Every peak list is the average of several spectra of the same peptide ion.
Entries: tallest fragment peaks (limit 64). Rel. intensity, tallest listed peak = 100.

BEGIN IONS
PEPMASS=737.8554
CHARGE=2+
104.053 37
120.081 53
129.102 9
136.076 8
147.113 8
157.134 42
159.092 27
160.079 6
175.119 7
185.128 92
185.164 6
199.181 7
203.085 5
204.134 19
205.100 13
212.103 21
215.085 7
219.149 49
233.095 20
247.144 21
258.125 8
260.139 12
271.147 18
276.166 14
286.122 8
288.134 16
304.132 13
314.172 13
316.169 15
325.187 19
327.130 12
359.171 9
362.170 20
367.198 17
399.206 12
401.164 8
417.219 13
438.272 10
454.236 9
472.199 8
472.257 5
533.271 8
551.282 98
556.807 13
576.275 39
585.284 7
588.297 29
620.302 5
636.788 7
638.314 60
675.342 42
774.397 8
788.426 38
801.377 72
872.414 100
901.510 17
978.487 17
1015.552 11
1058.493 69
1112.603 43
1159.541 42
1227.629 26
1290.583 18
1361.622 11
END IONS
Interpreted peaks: 147.113 y1, 204.134 y2, 367.198 y3, 551.282 y5, 638.314 y6, 801.377 y7, 872.414 y8, 1058.493 y9, 1159.541 y10, 1290.583 y11, 1361.622 y12, 185.128 b2, 316.169 b3, 417.219 b4, 129.102 y1-18, 533.271 y5-18, 620.302 y6-18, 636.788 y11-18(2+), 399.206 b4-18, 585.284 b5-18, 157.134 a2, 203.085 internal-AM, 205.100 internal-MT-28, 215.085 internal-MT-18, 233.095 internal-MT, 258.125 internal-WA, 260.139 internal-TW-28, 286.122 internal-AMT-18, 288.134 internal-TW, 304.132 internal-AMT, 359.171 internal-TWA, 104.053 imm(M), 136.076 imm(Y), 159.092 imm(W)
Putative peptide: IAMTWAYSPSYGK 99%
Modifications: none
Molecular formula: C69H99N15O19S
Theoretical neutral mass: 1473.6962 Da
Cleavages seen: 11 of 12
Order taken from the database: P9-S10

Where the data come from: Taxonomy: Escherichia coli. MS/MS fragmentation: HCD.